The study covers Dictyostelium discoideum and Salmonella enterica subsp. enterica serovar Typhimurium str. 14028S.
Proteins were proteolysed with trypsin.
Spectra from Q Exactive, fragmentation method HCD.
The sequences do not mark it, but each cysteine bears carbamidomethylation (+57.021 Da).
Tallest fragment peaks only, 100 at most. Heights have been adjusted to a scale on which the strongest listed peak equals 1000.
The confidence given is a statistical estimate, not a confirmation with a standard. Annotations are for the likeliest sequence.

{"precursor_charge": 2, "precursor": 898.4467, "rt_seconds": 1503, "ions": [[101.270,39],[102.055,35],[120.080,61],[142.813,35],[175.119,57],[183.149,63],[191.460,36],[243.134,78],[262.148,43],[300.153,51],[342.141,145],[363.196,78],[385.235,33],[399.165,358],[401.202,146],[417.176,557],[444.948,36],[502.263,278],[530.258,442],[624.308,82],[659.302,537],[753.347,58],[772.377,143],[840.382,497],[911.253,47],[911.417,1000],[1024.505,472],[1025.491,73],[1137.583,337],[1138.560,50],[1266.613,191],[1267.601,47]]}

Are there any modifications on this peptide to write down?
Yes, it carries cyclisation to pyroglutamate on the N-terminus.

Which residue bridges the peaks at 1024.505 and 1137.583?
The step is 113.078; leucine or isoleucine (L/I) has residue mass 113.084 and matches it.

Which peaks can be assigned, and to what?
175.119: y1
262.148: y2
363.196: y3
624.308: y5
753.347: y6
840.382: y7
911.417: y8
1024.505: y9
1137.583: y10
1266.613: y11
417.176: b4
530.258: b5
659.302: b6
772.377: b7
342.141: b3-H2O
399.165: b4-H2O
502.263: a5
243.134: internal LE
300.153: internal GLE
401.202: internal TGLE
102.055: E immonium
120.080: F immonium

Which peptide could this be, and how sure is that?
1. (-17.03)-QFTGLELIASENFTSR (confident, 99%)

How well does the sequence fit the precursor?
With a calculated m/z of 898.4467, the error comes to 0.0 ppm.

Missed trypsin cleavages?
There are none.

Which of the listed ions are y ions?
y1, y2, y3, y5, y6, y7, y8, y9, y10 and y11.

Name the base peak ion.
The m/z 911.417 peak is y8, meaning the last 8 residues (ASENFTSR), charge 1+.